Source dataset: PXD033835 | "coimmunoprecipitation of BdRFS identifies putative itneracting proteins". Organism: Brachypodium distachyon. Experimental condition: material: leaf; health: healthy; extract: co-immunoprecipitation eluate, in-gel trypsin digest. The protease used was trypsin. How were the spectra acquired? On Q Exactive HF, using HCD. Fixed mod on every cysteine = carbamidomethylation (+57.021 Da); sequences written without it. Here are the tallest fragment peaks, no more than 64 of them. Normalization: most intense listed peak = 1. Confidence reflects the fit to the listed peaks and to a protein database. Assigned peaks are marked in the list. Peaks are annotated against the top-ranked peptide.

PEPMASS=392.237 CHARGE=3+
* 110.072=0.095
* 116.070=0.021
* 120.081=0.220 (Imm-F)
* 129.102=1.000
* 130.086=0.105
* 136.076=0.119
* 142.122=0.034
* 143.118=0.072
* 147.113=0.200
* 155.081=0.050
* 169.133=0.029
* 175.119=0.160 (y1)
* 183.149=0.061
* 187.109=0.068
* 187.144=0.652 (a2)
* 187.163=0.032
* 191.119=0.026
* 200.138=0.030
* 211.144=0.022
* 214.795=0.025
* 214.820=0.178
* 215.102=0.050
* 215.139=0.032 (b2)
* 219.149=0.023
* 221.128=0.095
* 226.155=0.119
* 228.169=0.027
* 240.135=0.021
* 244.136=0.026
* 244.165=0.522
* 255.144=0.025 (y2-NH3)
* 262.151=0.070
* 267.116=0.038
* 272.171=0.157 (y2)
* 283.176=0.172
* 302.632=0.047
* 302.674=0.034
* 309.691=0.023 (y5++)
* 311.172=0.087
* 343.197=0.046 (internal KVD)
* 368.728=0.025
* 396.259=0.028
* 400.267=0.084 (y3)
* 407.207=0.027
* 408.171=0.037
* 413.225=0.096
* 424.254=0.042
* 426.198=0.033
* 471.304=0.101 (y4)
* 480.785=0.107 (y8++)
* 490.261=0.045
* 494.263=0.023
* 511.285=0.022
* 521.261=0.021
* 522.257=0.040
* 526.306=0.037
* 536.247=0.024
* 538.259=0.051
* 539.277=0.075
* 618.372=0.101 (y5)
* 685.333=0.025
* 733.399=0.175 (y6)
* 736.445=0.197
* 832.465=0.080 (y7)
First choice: TIKVDFAKPR
Reliability: 0.99
Other contenders: none close
Modifications: none
Chemical formula: C54H91N15O14
Matched intensity: 31%
Cleavages seen: 8 of 9
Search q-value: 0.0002
Species: Brachypodium distachyon
Stretches of unproven order: T1-I2